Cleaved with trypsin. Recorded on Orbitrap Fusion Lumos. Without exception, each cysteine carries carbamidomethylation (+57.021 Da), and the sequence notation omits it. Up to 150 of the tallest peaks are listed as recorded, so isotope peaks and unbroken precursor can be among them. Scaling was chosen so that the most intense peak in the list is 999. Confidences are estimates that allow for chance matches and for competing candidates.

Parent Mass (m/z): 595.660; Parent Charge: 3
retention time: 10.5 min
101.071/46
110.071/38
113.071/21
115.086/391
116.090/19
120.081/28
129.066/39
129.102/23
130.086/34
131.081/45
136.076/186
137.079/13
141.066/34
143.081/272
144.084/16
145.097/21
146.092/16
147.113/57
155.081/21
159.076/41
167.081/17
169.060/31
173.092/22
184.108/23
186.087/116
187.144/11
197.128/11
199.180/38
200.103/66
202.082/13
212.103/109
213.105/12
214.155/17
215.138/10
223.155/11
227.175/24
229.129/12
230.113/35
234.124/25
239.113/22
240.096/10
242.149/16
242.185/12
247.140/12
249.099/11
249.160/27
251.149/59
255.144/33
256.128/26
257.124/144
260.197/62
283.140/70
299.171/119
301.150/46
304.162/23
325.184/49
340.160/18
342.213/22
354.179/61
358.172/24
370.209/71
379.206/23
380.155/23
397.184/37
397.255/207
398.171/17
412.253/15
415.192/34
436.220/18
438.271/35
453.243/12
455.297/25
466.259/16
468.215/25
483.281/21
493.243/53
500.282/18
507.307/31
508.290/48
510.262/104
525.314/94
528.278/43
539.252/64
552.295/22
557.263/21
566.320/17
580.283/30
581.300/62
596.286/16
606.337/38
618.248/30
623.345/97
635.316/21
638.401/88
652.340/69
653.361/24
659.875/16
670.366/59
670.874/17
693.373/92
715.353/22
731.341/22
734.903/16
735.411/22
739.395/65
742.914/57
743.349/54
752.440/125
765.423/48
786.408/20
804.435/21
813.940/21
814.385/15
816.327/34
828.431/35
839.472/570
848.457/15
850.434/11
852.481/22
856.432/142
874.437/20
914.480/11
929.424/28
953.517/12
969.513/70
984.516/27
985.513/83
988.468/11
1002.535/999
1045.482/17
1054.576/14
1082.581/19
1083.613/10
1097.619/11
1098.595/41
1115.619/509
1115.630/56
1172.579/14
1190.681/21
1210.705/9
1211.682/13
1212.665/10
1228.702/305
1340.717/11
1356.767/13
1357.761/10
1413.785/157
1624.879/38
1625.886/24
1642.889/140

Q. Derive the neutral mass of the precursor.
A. The value is 1783.958 Da, the product of (m/z − 1.00728) and 3.

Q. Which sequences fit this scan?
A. AAGTAGQLLYSNLQHLK 99%

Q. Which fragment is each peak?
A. 101.071 -> imm. Q, 110.071 -> imm. H, 115.086 -> a_2, 116.090 -> a_2 M+1, 129.066 -> internal AG, 129.102 -> y_1-H2O, 130.086 -> y_1-NH3, 131.081 -> internal GT-CO, 136.076 -> imm. Y, 137.079 -> imm. Y M+1, 141.066 -> internal GT-H2O, 143.081 -> b_2, 144.084 -> b_2 M+1, 145.097 -> internal TA-CO, 147.113 -> y_1, 155.081 -> internal TA-H2O, 159.076 -> internal GT, 173.092 -> internal TA, 186.087 -> internal GQ, 199.180 -> internal LL-CO, 200.103 -> b_3, 202.082 -> internal SN, 212.103 -> internal AGT-H2O, 213.105 -> internal AGT-H2O M+1, 214.155 -> internal QL-CO, 223.155 -> internal HL-CO, 227.175 -> internal LL, 230.113 -> internal AGT, 242.149 -> internal QL, 242.185 -> y_2-H2O, 251.149 -> internal HL, 257.124 -> internal AGQ, 260.197 -> y_2, 283.140 -> b_4-H2O, 299.171 -> internal GQL, 301.150 -> b_4, 354.179 -> b_5-H2O, 358.172 -> internal TAGQ, 370.209 -> internal AGQL, 379.206 -> internal LQH, 397.255 -> y_3, 412.253 -> internal GQLL, 507.307 -> y_4-H2O, 508.290 -> y_4-NH3, 525.314 -> y_4, 539.252 -> b_7-H2O, 557.263 -> b_7, 606.337 -> y_10-NH3++, 638.401 -> y_5, 652.340 -> b_8-H2O, 670.366 -> y_11-NH3++, 670.874 -> y_11-NH3++ M+1, 735.411 -> y_6-NH3, 742.914 -> y_13++, 752.440 -> y_6, 765.423 -> b_9-H2O, 839.472 -> y_7, 848.457 -> y_16-H2O++, 984.516 -> y_8-H2O, 985.513 -> y_8-NH3, 1002.535 -> y_8, 1098.595 -> y_9-NH3, 1115.619 -> y_9, 1211.682 -> y_10-NH3, 1228.702 -> y_10, 1356.767 -> y_11, 1357.761 -> y_11 M+1, 1413.785 -> y_12, 1624.879 -> y_15-H2O, 1625.886 -> y_15-H2O M+1, 1642.889 -> y_15

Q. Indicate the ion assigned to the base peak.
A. What appears at m/z 1002.535 is y_8, namely the last 8 residues (YSNLQHLK), charge 1+.

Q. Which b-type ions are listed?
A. b2, b3, b4 and b7.

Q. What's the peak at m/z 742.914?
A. m/z 742.914 is labelled y_13++, which refers to the last 13 residues (AGQLLYSNLQHLK), charge 2+.

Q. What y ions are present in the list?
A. y1, y2, y3, y4, y5, y6, y7, y8, y9, y10, y11, y12, y13 and y15.